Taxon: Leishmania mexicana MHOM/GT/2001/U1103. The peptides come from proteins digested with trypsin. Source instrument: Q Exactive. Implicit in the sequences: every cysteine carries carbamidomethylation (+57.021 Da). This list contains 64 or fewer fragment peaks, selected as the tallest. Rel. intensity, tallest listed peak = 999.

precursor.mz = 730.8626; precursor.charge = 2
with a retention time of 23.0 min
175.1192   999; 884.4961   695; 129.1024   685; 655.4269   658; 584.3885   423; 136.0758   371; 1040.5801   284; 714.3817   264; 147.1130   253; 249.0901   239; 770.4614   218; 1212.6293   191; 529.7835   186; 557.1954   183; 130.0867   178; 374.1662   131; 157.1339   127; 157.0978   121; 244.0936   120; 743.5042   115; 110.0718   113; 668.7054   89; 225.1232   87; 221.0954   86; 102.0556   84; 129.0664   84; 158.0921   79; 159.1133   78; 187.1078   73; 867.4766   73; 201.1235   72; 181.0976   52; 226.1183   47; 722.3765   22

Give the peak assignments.
| m/z | ion |
|---|---|
| 129.1024 | internal-GV-28 |
| 157.0978 | internal-GV |
| 158.0921 | y(1)-17 |
| 175.1192 | y(1) |
| 221.0954 | a(2) |
| 249.0901 | b(2) |
| 584.3885 | y(5) |
| 655.4269 | y(6) |
| 770.4614 | y(7) |
| 867.4766 | y(8)-17 |
| 884.4961 | y(8) |
| 1040.5801 | y(10) |
| 1212.6293 | y(12) |

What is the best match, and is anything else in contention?
M[Oxidation]TGDGVNDAPALKR - 99%

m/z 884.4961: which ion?
The ion observed at m/z 884.4961 is y(8). It represents the last 8 residues (NDAPALKR), charge 1+.

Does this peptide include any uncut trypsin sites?
Yes; the enzyme missed 1, after K13.

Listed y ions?
y1, y5, y6, y7, y8, y10 and y12.